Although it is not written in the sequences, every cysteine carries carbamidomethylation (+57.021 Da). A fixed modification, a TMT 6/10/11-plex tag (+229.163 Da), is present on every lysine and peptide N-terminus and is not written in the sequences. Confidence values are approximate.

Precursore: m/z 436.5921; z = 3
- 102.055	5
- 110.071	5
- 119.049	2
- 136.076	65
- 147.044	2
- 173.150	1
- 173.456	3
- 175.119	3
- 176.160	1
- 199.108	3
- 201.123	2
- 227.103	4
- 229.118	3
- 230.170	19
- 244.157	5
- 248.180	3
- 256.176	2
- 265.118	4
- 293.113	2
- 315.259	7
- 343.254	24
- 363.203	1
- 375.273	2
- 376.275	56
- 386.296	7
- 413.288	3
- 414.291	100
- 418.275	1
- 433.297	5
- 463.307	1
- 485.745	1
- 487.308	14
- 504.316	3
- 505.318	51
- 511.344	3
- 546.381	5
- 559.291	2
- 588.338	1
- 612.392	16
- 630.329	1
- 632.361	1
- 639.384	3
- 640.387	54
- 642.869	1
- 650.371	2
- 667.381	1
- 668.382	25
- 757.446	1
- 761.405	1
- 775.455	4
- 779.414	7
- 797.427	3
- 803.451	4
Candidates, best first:
#1 LAPEYEK, near certain
Formula: C55[13C]8H100N10[15N]2O17
Theoretical neutral mass: 1306.7538 Da
Mass error: +0.5 ppm
Matched intensity: 88%
Backbone bonds with an ion: 6 of 6
Source protein: Protein disulfide-isomerase A4 (PDIA4, P13667)
Precursor neutral mass: 1306.754 Da
Order taken from the database: none
Identified fragments: {"imm E": 102.055, "imm Y": 136.076, "internal-PE-CO": 199.108, "internal-PE": 227.103, "intact tag": 230.170, "y_2-H2O++": 244.157, "internal-EY-CO": 265.118, "internal-EY": 293.113, "a_1": 315.259, "b_1": 343.254, "y_1": 376.275, "a_2": 386.296, "b_2": 414.291, "y_2-H2O": 487.308, "y_2": 505.318, "b_3": 511.344, "a_4": 612.392, "b_4": 640.387, "y_3-H2O": 650.371, "y_3": 668.382, "a_5": 775.455, "y_4-H2O": 779.414, "y_4": 797.427, "b_5": 803.451}

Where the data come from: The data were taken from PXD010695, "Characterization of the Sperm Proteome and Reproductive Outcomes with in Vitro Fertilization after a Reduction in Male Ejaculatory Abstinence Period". The sample comes from Homo sapiens. Conditions of this sample: material: sperm from semen; clinical group: normal. Digestion of the proteins employed trypsin. MS2 spectra: HCD, acquired on Orbitrap Fusion.